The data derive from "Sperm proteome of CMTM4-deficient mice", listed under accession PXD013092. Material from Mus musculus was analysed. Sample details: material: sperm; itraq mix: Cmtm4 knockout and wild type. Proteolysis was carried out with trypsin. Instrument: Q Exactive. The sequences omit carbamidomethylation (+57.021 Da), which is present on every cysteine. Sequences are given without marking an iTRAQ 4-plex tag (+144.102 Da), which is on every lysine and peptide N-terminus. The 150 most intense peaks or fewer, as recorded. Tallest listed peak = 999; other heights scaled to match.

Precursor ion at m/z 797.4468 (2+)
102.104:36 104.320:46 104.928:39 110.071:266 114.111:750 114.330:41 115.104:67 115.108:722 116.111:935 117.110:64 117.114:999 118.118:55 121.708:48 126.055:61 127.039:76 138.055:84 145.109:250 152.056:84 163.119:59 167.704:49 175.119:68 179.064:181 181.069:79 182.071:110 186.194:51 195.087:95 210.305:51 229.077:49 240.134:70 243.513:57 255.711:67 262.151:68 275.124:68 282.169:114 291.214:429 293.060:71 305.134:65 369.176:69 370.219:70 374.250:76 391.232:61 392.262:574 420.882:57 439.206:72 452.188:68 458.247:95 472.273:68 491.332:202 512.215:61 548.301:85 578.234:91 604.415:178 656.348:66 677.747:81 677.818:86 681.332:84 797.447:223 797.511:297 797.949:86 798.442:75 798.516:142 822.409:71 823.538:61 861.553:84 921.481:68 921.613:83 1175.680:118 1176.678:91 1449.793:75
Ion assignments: y1 at 291.214 | y2 at 392.262 | y3 at 491.332 | y4 at 604.415 | y7 at 861.553 | y10 at 1175.680 | b1 at 282.169 | b7++ at 439.206 | y2-H2O at 374.250 | a2 at 391.232 | p++ at 797.447 | internal HG at 195.087 | internal HGQE at 452.188 | Imm-H at 110.071 | tag ion at 145.109 | reporter at 114.111 | reporter at 115.104 | reporter at 115.108 | reporter at 116.111 | reporter at 117.110 | reporter at 117.114 | reporter 13C at 118.118 | p++ 13C at 797.949 | y10 13C at 1176.678
Ranked matches:
* HHGQEGSILVTK - 99%
Chemical formula: C64[13C]6H116N20[15N]2O20
Precursor error: -5.5 ppm
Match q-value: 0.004
Protein's organism: Mus musculus
Neutral mass: 1592.879 Da
Order not fixed by the main ion series: G3-E5, G6-S7